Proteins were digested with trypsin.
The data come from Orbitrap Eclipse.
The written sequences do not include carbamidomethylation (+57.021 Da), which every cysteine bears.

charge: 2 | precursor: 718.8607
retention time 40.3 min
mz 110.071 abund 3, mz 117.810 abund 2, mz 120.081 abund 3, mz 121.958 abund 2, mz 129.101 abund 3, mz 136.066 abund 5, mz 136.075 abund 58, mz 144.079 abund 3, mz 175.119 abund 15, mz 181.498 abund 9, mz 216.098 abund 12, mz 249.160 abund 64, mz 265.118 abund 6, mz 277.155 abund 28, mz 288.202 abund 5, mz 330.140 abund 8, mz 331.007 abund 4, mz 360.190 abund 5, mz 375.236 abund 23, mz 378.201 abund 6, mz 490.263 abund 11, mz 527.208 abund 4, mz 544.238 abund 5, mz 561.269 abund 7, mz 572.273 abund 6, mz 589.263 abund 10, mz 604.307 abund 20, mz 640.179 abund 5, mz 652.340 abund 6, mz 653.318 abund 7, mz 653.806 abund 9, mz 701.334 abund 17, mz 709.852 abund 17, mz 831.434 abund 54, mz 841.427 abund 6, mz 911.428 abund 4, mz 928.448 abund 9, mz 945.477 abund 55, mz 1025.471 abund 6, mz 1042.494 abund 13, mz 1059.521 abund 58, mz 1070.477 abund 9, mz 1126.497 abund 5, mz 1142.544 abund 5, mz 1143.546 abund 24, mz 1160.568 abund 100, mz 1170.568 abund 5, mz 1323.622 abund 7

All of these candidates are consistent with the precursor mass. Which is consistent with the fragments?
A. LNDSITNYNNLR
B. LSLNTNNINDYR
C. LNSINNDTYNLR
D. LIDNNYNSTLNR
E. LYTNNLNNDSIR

The answer is LYTNNLNNDSIR, option E.

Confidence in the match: 99%
Labelled peaks: 136.075 = imm. Y; 175.119 = y1; 216.098 = internal-TN; 249.160 = a2; 265.118 = internal-YT; 277.155 = b2; 288.202 = y2; 330.140 = internal-TNN; 360.190 = b3-H2O; 375.236 = y3; 378.201 = b3; 490.263 = y4; 572.273 = y10-NH3^2+; 589.263 = b5-NH3; 604.307 = y5; 653.318 = y11-H2O^2+; 653.806 = y11-NH3^2+; 709.852 = precursor-H2O^2+; 831.434 = y7; 928.448 = y8-NH3; 945.477 = y8; 1042.494 = y9-NH3; 1059.521 = y9; 1143.546 = y10-NH3; 1160.568 = y10; 1323.622 = y11